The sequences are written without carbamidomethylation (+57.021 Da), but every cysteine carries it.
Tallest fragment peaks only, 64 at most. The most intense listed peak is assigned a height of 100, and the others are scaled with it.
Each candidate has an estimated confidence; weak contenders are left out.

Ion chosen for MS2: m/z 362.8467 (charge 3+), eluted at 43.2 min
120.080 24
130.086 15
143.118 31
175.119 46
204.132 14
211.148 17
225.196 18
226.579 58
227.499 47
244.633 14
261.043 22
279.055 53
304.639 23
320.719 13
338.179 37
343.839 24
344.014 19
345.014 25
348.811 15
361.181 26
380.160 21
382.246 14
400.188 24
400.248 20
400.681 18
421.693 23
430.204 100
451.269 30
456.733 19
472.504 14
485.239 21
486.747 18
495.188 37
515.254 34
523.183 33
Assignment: GGIADALLYR plus a calcium ion in place of two protons (+37.947 Da), site not determined
Certainty: highly likely
Precursor neutral mass: 1085.518 Da
Identified fragments: 175.119 = y1 | 338.179 = y2 | 343.839 = y9^3 | 421.693 = y7-17^2 | 430.204 = y7^2 | 451.269 = y3 | 486.747 = y8^2 | 495.188 = a6 | 515.254 = y9^2 | 523.183 = b6

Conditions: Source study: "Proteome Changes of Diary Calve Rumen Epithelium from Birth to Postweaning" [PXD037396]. Derived from Bos taurus. Experimental condition: strain: Holstein; material: rumen epithelium. Digestion was done with trypsin. The mass spectrometer used was Q Exactive HF, with HCD as the fragmentation method.